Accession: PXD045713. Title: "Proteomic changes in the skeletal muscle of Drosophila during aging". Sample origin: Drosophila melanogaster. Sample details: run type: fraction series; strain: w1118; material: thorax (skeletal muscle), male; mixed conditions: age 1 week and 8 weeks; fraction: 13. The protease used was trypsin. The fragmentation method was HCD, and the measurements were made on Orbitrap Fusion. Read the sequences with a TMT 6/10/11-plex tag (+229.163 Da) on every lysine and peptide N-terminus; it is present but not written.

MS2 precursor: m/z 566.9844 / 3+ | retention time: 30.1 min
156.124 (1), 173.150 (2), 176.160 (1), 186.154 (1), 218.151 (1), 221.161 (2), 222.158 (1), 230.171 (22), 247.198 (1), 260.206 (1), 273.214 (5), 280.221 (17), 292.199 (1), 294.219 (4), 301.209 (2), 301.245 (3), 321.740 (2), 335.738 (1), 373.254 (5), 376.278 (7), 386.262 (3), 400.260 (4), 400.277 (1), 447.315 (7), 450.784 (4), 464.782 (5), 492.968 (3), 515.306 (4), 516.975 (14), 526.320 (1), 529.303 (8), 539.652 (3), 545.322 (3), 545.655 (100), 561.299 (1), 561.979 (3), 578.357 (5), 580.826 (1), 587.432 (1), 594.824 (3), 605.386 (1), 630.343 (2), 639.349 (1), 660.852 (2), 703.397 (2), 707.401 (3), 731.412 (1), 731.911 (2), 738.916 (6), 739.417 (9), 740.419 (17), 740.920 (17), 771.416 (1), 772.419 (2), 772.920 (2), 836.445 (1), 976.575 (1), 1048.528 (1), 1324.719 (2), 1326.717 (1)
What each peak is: {"y(1)": 376.278, "y(2)": 447.315, "y(3)": 578.357, "y(4)": 707.401, "y(5)": 836.445, "b(1)": 587.432, "b(1) 2+": 294.219, "b(5) 2+": 561.299, "y(7)-CH4SO": 1048.528, "precursor-CH4SO 3+": 545.655, "tag ion": 230.171}
Peptide matches: {"KM[Oxidation]EEEMAK": "90%"}
Mods: oxidation on M2
Formula: C64[13C]12H130N13[15N]3O22S2
Mass error: +0.8 ppm
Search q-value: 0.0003
Precursor neutral mass: 1697.931 Da
Order taken from the database: M2-E3